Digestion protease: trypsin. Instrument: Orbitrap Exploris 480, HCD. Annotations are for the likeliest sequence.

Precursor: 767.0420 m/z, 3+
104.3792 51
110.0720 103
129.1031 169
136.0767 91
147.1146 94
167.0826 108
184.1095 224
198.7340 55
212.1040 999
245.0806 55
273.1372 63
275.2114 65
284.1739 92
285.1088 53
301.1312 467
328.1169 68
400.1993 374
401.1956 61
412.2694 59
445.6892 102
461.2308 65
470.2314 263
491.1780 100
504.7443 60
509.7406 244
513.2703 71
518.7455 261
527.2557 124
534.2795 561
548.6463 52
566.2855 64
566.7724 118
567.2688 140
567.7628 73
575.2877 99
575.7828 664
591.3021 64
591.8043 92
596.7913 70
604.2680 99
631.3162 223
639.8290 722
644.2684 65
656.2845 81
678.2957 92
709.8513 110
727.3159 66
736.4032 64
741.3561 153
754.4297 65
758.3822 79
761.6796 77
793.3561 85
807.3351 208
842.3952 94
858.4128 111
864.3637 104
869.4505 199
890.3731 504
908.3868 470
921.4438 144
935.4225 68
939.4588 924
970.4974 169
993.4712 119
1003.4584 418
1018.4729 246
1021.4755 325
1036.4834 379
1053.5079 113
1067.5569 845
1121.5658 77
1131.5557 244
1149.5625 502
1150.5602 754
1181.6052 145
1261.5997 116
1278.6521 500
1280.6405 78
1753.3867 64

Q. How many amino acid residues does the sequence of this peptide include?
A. It contains 19 residues.

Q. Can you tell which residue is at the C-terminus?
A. Lysine (K)

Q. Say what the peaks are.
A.
  147.1146 y1 +K
  284.1739 y2 +H
  741.3561 y6
  842.3952 y7 +T
  939.4588 y8 +P
  470.2314 y8 2+
  1053.5079 y9 +N
  527.2557 y9 2+
  1150.5602 y10 +P
  575.7828 y10 2+
  935.4225 b7
  1036.4834 b8 +T
  518.7455 b8 2+
  1149.5625 b9 +I
  575.2877 b9 2+
  129.1031 y1-H2O
  921.4438 y8-H2O
  461.2308 y8-H2O 2+
  567.2688 y10-NH3 2+
  1018.4729 b8-H2O
  509.7406 b8-H2O 2+
  1131.5557 b9-H2O
  566.2855 b9-H2O 2+
  566.7724 b9-NH3 2+
  1121.5658 a9
  400.1993 int YHV
  110.0720 imm. H
  136.0767 imm. Y

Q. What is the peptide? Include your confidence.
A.
1) KYHVYDETIPNPTDENVHK	99%

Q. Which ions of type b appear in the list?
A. b7, b8 and b9.